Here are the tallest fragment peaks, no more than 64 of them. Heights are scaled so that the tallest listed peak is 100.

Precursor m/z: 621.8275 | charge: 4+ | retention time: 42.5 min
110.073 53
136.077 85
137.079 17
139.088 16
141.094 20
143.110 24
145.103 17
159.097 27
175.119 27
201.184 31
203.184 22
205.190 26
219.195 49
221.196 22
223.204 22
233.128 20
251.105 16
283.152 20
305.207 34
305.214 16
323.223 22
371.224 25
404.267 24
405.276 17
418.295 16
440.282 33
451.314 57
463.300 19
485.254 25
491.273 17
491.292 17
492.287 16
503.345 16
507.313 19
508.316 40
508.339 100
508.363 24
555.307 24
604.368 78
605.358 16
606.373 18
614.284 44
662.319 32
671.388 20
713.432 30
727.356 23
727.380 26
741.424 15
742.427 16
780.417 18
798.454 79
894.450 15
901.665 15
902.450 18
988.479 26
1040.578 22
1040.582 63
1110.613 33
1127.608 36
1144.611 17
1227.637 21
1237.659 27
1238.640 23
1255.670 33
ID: [iTRAQ8plex]-WLHGLESQIQSDDYGK[iTRAQ8plex]
Assignment confidence: high
Chemical formula: C97[13C]14H170N28[15N]2O34; Theoretical neutral mass: 2483.2906 Da; Precursor mass error: -3.9 ppm; Intensity explained: 45%; Species: Felis catus
Ion assignments:
y1	451.31
y2	508.34
y6	988.48
b1	491.29
b2	604.37
b3	741.42
b3++	371.22
b4	798.45
b6	1040.58
b7	1127.61
b8	1255.67
b7-H2O++	555.31
b8-H2O	1237.66
b8-NH3	1238.64
a1	463.30
a3	713.43
imm. H	110.07
imm. Y	136.08
intact tag	305.21
imm. Y M+1	137.08

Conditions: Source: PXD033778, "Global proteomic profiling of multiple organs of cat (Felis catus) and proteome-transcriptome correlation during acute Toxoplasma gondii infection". The sample originates from Felis catus. Experimental condition: time: 7 days post-infection. Proteins were subjected to digestion with trypsin. MS/MS acquired on TripleTOF 5600.